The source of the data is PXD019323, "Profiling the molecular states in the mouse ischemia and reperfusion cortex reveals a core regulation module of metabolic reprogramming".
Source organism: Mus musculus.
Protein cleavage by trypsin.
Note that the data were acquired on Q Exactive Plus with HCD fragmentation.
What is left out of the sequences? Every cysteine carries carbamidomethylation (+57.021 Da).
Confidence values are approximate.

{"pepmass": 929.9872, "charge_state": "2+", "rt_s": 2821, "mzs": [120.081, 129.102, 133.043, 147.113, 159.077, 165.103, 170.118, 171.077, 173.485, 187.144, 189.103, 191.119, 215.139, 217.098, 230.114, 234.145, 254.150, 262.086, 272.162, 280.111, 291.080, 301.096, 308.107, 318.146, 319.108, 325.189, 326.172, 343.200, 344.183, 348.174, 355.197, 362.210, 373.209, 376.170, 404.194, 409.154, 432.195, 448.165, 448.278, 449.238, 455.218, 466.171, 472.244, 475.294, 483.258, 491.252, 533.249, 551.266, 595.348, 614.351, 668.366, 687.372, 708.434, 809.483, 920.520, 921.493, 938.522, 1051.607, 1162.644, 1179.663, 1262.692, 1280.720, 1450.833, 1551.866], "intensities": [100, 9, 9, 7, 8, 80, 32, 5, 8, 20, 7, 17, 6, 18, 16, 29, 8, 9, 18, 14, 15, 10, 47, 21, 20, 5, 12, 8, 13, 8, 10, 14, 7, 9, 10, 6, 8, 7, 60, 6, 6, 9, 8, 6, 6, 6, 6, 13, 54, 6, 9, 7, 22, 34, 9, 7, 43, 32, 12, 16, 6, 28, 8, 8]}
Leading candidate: FCTGLTQIETLFK(+86.04)SK (0.90)
Elemental formula: C84H135N19O26S; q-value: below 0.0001; Protein match: Creatine kinase B-type (Ckb, Q04447); Protein's organism: Mus musculus; Observed mass: 1857.960 Da
Assignments: [(120.081, "F immonium"), (129.102, "y1-H2O"), (133.043, "C(cam) immonium"), (147.113, "y1"), (159.077, "int(TG)"), (187.144, "int(LT-CO)"), (215.139, "int(LT)"), (230.114, "int(TQ)"), (234.145, "y2"), (254.150, "int(TGL-H2O)"), (262.086, "int(CT)"), (272.162, "int(TGL)"), (280.111, "a2"), (301.096, "int(CTG-H2O)"), (308.107, "b2"), (319.108, "int(CTG)"), (325.189, "int(LTQ-H2O)"), (326.172, "int(IET-H2O)"), (343.200, "int(LTQ)"), (344.183, "int(IET)"), (362.210, "int(FK(+86.04))"), (373.209, "int(TGLT)"), (409.154, "b3"), (432.195, "int(CTGL)"), (448.165, "b4-H2O"), (448.278, "y3"), (449.238, "int(FK(+86.04)S)"), (466.171, "b4"), (472.244, "int(TQIE)"), (475.294, "int(LFK(+86.04))"), (491.252, "int(ETLF)"), (595.348, "y4"), (708.434, "y5"), (809.483, "y6"), (920.520, "y7-H2O"), (921.493, "y7-NH3"), (938.522, "y7"), (1051.607, "y8"), (1162.644, "y9-NH3"), (1179.663, "y9"), (1262.692, "y10-H2O"), (1280.720, "y10"), (1450.833, "y12"), (1551.866, "y13")]